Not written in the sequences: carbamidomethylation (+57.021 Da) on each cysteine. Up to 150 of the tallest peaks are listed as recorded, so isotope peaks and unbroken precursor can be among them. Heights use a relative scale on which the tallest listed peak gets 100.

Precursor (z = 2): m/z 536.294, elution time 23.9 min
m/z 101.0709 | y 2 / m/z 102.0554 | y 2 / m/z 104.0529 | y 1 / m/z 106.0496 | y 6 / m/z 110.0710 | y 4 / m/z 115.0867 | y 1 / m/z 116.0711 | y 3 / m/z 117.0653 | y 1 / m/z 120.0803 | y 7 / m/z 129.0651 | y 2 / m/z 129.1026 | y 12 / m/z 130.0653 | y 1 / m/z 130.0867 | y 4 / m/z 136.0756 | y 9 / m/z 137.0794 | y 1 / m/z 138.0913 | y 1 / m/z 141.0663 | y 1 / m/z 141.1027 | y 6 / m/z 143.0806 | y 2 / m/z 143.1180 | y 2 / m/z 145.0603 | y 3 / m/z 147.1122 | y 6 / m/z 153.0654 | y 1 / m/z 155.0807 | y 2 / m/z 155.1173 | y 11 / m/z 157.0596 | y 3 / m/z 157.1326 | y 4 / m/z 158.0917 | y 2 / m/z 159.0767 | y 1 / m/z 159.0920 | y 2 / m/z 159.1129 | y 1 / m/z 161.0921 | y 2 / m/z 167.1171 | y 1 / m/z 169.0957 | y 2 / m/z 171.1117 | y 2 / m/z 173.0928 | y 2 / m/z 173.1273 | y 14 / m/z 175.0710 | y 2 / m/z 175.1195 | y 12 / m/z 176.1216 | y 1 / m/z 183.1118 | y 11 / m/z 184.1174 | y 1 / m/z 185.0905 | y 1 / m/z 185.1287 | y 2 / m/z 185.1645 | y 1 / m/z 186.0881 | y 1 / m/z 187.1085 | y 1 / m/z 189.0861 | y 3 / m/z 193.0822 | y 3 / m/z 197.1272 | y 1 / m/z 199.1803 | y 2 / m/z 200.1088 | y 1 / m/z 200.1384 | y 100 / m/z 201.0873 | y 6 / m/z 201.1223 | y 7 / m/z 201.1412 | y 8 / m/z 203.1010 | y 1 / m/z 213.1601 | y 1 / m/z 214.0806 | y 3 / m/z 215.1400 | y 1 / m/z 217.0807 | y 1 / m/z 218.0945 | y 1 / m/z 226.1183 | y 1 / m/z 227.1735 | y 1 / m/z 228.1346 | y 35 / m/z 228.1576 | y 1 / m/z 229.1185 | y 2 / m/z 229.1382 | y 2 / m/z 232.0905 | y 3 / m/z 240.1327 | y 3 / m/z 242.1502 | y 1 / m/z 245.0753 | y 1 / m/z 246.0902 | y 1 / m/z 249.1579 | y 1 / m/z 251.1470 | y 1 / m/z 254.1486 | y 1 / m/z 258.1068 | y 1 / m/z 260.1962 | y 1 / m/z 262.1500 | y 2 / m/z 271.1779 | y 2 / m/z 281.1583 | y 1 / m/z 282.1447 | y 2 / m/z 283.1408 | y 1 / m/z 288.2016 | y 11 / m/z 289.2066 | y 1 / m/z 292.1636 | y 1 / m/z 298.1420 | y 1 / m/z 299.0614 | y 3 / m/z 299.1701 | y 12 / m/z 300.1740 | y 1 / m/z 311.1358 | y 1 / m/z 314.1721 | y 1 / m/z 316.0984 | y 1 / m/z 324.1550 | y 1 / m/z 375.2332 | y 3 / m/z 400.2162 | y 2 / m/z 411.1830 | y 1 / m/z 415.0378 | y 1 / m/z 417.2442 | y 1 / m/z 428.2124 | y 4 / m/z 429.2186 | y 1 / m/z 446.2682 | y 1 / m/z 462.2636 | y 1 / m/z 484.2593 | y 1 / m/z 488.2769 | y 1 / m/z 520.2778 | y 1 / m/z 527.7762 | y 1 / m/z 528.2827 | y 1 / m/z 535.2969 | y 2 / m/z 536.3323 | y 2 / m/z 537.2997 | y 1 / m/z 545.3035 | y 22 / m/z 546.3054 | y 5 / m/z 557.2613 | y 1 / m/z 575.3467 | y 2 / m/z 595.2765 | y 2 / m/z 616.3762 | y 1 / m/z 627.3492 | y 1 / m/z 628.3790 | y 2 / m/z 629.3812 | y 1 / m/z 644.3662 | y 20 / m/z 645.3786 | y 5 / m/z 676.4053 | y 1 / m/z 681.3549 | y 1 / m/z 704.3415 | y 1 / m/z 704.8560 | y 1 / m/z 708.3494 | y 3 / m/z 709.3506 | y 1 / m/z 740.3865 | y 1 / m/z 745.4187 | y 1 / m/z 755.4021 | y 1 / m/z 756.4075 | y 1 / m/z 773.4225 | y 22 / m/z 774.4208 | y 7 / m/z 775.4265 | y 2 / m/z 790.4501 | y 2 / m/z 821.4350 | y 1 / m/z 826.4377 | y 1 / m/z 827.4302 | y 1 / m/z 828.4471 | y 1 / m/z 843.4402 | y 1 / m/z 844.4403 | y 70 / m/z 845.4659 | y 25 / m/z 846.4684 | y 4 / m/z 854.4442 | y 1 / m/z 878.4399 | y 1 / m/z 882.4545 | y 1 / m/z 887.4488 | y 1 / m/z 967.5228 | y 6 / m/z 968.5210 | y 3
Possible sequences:
* NIAEVGAEIR (prob. 0.99)
Modified residues: none; Molecular formula: C45H78N14O16; Bond coverage: 8 of 9; Precursor neutral mass: 1070.573 Da
Ions assigned: int(GA-CO) = 101.07; imm E = 102.06; int(GA) = 129.07; int(IA-CO) = 157.13; y1-NH3 = 158.09; int(AE-CO) = 173.09; y1 = 175.12; y1 13C = 176.12; int(IA) = 185.13; a2 = 200.14; int(AE) = 201.09; int(EV-CO) = 201.12; a2 13C = 201.14; b2 = 228.13; int(EV) = 229.12; b2 13C = 229.14; int(GAE) = 258.11; a3 = 271.18; b3-H2O = 281.16; b3-NH3 = 282.14; y2 = 288.20; y2 13C = 289.21; b3 = 299.17; b3 13C = 300.17; y6-NH3(2+) = 314.17; y3-NH3 = 400.22; b4-NH3 = 411.18; y3 = 417.24; b4 = 428.21; b4 13C = 429.22; y4 = 488.28; precursor-NH3(2+) = 527.78; y5-NH3 = 528.28; y5 = 545.30; y5 13C = 546.31; y6-NH3 = 627.35; y6 = 644.37; y7-H2O = 755.40; y7 = 773.42; y7 13C = 774.42; y7 13C2 = 775.43; y8-H2O = 826.44; y8-NH3 = 827.43; y8 = 844.44

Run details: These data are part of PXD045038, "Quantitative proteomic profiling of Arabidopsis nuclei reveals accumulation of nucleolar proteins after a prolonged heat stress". The sample under study is from Arabidopsis thaliana. The study asks how heat stress changes the nuclear proteome of Arabidopsis seedlings. Nuclei were isolated from 15-day-old Col-0 seedlings at 22 °C, after 37 °C for 4 h or 24 h, and after 24 h recovery at 22 °C, with three biological replicates each, and analysed by label-free quantification. Experimental condition: strain: Col-0; material: seedling nuclei; time: 15-day-old seedlings; medium: MS medium with 1% sucrose; extract: nuclear protein extract. Proteins were proteolysed with trypsin. Tandem mass spectra were obtained on Q Exactive Plus.